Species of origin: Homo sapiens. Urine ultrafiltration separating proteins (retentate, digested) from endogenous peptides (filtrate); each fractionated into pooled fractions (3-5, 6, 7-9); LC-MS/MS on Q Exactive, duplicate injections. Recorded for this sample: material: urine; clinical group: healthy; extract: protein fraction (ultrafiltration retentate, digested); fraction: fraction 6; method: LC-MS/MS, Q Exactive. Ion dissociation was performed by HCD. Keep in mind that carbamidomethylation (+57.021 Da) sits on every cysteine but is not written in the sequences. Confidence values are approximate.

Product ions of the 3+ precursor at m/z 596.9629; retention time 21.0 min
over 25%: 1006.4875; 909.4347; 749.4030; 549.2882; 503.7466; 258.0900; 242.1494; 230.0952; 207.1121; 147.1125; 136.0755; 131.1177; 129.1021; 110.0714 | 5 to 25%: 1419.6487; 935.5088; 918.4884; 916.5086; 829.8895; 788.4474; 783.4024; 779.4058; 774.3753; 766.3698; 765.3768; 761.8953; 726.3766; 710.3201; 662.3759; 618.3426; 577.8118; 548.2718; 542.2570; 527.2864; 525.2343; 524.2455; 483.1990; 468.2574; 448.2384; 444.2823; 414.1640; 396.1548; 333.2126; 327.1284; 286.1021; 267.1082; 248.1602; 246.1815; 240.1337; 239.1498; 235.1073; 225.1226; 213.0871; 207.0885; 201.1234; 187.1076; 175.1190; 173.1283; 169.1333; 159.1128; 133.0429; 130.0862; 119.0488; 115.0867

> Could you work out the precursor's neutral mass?
1787.867 Da, from (m/z − 1.00728) × 3.

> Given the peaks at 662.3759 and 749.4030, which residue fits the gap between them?
Difference 87.0271, in line with serine (S) (residue mass 87.0320).

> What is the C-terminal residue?
Residue: lysine (K).

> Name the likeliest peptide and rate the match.
- IQKPDNSPCSITDSVK, high

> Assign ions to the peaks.
129.1021: y1-H2O+ | 749.4030: y7+ | 503.7466: y9++ | 242.1494: b2+ | 1006.4875: y9+ | 549.2882: y5+ | 147.1125: y1+ | 909.4347: y8+ | 333.2126: y3+ | 130.0862: y1-NH3+ | 414.1640: internal-PDNS | 225.1226: b2-NH3+ | 662.3759: y6+ | 774.3753: y14++ | 133.0429: imm C(cam) | 1419.6487: y13+ | 783.4024: b7+ | 246.1815: y2+ | 448.2384: y4+ | 327.1284: internal-PDN | 829.8895: y15-NH3++ | 766.3698: b7-NH3+ | 710.3201: y13++

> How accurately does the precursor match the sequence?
-3.1 ppm, based on a calculated m/z of 596.9647.

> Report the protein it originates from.
Target of Nesh-SH3 (ABI3BP, Q7Z7G0), residues 799 to 814.

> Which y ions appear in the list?
y1, y2, y3, y4, y5, y6, y7, y8, y9, y13 and y14.

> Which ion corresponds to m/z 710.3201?
It is y13++ at m/z 710.3201: the last 13 residues (PDNSPCSITDSVK), charge 2+.